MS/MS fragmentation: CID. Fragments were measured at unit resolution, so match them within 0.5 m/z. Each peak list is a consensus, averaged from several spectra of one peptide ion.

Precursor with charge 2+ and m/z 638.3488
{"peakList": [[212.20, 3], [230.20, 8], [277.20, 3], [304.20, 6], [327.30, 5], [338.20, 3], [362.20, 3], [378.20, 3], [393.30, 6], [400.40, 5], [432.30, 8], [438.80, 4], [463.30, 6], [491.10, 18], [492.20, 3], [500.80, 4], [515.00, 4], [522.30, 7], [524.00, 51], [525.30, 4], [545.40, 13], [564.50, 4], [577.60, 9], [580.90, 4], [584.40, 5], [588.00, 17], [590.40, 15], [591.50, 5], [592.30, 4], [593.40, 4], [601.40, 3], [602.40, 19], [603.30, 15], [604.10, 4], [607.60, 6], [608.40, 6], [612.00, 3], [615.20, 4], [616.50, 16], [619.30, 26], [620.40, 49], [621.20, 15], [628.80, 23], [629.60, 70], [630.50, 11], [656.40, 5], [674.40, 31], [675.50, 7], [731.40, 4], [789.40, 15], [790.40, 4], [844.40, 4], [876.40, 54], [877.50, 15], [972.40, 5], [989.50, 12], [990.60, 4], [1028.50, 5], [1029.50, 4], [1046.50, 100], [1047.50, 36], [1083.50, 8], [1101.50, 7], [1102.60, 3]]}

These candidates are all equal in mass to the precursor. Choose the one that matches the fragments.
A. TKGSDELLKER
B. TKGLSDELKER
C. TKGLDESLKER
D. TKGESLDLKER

Best fit: B
Totals of matched b and y ions: 12 for A, 18 for B, 16 for C and 13 for D.

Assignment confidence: high
Fragment assignments:
b2-H2O: 212.20
b2: 230.20
y2: 304.20
b4: 400.40
y3: 432.30
y7²⁺: 438.80
y9²⁺: 524.00
y4: 545.40
b6-H2O: 584.40
y10²⁺: 588.00
b6: 602.40
p-H2O²⁺: 629.60
y5-H2O: 656.40
y5: 674.40
y5 iso1: 675.50
b7: 731.40
y6: 789.40
y6 iso1: 790.40
b8: 844.40
y7: 876.40
y7 iso1: 877.50
y8: 989.50
y8 iso1: 990.60
y9-H2O: 1028.50
y9: 1046.50
y9 iso1: 1047.50
b10-H2O: 1083.50
b10: 1101.50
b10 iso1: 1102.60